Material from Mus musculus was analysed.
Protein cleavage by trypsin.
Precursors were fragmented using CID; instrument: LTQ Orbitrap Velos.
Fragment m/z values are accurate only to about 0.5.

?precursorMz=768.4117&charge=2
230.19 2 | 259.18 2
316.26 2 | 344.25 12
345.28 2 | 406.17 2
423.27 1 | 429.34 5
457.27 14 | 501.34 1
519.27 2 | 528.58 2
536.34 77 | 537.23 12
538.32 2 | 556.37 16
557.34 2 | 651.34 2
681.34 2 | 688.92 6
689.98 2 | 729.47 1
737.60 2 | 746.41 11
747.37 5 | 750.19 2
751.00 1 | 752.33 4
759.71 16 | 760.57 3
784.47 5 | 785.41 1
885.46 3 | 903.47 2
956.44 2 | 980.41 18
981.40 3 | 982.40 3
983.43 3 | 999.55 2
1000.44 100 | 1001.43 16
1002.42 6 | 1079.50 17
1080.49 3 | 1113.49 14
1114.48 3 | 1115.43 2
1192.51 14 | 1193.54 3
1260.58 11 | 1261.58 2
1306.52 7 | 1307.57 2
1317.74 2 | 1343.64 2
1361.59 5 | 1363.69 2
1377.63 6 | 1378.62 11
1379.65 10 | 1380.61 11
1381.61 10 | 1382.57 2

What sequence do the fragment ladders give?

Taking the precursor at m/z 768.4117 with its charge of 2+, we get a neutral mass of 1534.809 Da.

From the C-terminus, the y series, with water plus one proton (19.018) as its origin:
y ion 423.27: +404.25 = residues not identified by this step
y ion 536.34: +113.07 = L/I
y ion 752.33: +215.99 = tentatively D + T, or E + S, order unknown
y ion 980.41: +228.08 = C(+125.05)
y ion 1079.50: +99.09 = V
y ion 1192.51: +113.01 = L/I
The last y ion falls 343.31 short of MH+, which corresponds to N with the terminal +229.16

With a proton (1.007) as the starting point, the b ladder from the N-terminus reads:
b1 344.25: +343.24 = N with the terminal +229.16
b2 457.27: +113.02 = L/I
b3 556.37: +99.10 = V
b4 784.47: +228.10 = C(+125.05)
b5 885.46: +100.99 = T
b6 1000.44: +114.98 = D
b7 1113.49: +113.05 = L/I
b8 1260.58: +147.09 = F
b9 1361.59: +101.01 = T
Last b ion to whole peptide (MH+, less water): 156.22 = R

Result: [TMT6plex]-NLVC[Nethylmaleimide]TDLFTR, 1534.802 Da (calculated). These steps cannot tell L from I.

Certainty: near certain, 99%
Identified fragments: 344.25: b1; 406.17: y3-17; 423.27: y3; 429.34: a2; 457.27: b2; 519.27: y4-17; 536.34: y4; 537.23: y4 13C; 556.37: b3; 557.34: b3 13C; 752.33: y6; 784.47: b4; 785.41: b4 13C; 885.46: b5; 980.41: y7; 981.40: y7 13C; 982.40: b6-18; 1000.44: b6; 1001.43: b6 13C; 1079.50: y8; 1080.49: y8 13C; 1113.49: b7; 1114.48: b7 13C; 1192.51: y9; 1193.54: y9 13C; 1260.58: b8; 1261.58: b8 13C; 1343.64: b9-18; 1361.59: b9